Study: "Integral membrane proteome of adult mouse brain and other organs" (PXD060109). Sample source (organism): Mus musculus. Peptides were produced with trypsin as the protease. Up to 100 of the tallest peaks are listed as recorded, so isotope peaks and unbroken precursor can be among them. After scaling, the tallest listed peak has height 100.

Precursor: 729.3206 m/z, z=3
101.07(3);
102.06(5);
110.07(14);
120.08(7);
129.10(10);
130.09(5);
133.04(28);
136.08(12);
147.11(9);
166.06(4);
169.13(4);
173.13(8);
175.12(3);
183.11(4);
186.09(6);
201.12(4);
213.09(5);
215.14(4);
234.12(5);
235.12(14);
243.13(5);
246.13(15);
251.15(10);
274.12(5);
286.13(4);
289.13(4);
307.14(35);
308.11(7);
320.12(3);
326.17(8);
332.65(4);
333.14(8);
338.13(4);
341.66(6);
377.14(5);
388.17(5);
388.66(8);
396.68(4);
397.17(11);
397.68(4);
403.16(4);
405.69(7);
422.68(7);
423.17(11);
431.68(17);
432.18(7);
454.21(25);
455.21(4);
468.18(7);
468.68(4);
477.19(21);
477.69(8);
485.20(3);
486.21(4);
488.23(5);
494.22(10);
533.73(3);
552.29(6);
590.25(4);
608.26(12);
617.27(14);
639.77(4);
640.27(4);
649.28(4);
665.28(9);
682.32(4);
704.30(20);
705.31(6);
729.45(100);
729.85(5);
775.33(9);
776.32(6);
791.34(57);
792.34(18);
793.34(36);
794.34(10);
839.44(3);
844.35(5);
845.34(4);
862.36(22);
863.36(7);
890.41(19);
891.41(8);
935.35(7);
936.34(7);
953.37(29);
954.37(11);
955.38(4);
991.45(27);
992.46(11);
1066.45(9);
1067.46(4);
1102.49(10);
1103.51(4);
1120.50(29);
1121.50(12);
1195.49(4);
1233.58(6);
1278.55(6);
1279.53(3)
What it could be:
1. HPC(cam)VNGQC(cam)IETVSSYFC(cam)K, 99%
Monoisotopic mass: 2184.9391 Da; Share of listed intensity explained: 72%; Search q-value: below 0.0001; Order not shown by the fragments: H1-P2, C3-V4
Assignments: y6 (791.34) | b7 (793.34) | y2 (307.14) | b8 (953.37) | y9 (1120.50) | imm. C(cam) (133.04) | y8 (991.45) | y3 (454.21) | b8++ (477.19) | y5 (704.30) | y7 (890.41) | y6 isotope (792.34) | int(C(cam)I-CO) (246.13) | imm. H (110.07) | y4 (617.27) | b2 (235.12) | imm. Y (136.08) | b5 (608.26) | y9 isotope (1121.50) | y8 isotope (992.46) | b8 isotope (954.37) | b7++ (397.17) | y9-H2O (1102.49) | b7 isotope (794.34) | b4 (494.22) | y1-H2O (129.10) | b7-H2O (775.33) | b9 (1066.45) | y1 (147.11) | b6 (665.28) | b8++ isotope (477.69) | int(TV-CO) (173.13) | b6++ (333.14) | y7 isotope (891.41) | b7-NH3++ (388.66) | imm. F (120.08) | b8-NH3 (936.34) | b8-H2O++ (468.18) | int(FC(cam)) (308.11) | b8-H2O (935.35) | int(GQ) (186.09) | y10 (1233.58) | y5 isotope (705.31) | y1-NH3 (130.09) | b7-H2O++ (388.17) | int(IE) (243.13) | b3-H2O (377.14) | int(C(cam)I) (274.12) | imm. E (102.06) | b11-H2O++ (639.77) | int(SSY) (338.13) | int(C(cam)IE) (403.16) | int(TV) (201.12) | y2-H2O (289.13) | b5-H2O (590.25) | b8 2nd isotope (955.38) | int(TV-H2O) (183.11) | b10 (1195.49) | b9 isotope (1067.46) | b8-NH3++ (468.68) | int(IE-CO) (215.14) | b7++ isotope (397.68) | b11-H2O++ isotope (640.27) | y3 isotope (455.21) | b9++ (533.73) | imm. Q (101.07) | b11-NH3 (1279.53) | int(SSYF) (485.20) | int(SSY-H2O) (320.12)